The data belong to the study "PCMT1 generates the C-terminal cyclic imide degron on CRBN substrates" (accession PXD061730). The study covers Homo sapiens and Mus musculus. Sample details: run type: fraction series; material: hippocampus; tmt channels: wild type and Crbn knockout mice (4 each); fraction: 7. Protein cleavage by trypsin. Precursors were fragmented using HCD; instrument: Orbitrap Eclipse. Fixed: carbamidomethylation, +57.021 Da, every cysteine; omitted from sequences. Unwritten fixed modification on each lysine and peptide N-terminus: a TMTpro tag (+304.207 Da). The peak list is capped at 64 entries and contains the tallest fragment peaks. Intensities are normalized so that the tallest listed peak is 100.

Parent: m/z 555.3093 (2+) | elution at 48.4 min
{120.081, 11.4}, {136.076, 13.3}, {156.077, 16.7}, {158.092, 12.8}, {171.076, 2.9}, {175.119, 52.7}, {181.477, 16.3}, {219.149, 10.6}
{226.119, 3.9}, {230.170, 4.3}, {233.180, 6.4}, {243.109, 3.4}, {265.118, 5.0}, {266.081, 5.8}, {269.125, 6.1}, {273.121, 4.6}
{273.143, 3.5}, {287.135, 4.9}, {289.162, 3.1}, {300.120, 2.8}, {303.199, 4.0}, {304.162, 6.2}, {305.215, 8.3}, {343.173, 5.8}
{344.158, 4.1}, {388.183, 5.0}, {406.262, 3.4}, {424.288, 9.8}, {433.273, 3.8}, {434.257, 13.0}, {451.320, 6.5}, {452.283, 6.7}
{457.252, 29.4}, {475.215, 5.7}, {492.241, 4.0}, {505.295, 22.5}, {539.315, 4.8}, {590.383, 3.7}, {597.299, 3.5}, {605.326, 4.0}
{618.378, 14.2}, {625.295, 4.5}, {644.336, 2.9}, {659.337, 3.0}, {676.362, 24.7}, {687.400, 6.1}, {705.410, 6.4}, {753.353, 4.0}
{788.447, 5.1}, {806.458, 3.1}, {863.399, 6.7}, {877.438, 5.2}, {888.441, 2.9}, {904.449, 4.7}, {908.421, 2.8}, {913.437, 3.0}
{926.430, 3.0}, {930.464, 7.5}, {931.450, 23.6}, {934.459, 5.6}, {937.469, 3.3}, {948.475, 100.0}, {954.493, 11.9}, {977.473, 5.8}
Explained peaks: 175.119: y1, 304.162: y2, 492.241: y4, 605.326: y5, 676.362: y6, 434.257: b1, 505.295: b2, 618.378: b3, 705.410: b4, 806.458: b5, 158.092: y1-NH3, 287.135: y2-NH3, 388.183: y3-NH3, 475.215: y4-NH3, 659.337: y6-NH3, 687.400: b4-H2O, 788.447: b5-H2O, 406.262: a1, 590.383: a3, 305.215: cleaved tag
Candidate sequences: {"EALSTER": "99%"}
Mods: only the fixed ones; Elemental formula: C40[13C]7H81N11[15N]2O17; Theoretical neutral mass: 1108.6049 Da; Precursor mass error: -0.8 ppm; Intensity explained: 35%; Backbone bonds with an ion: 6 of 6; Stretches of unproven order: none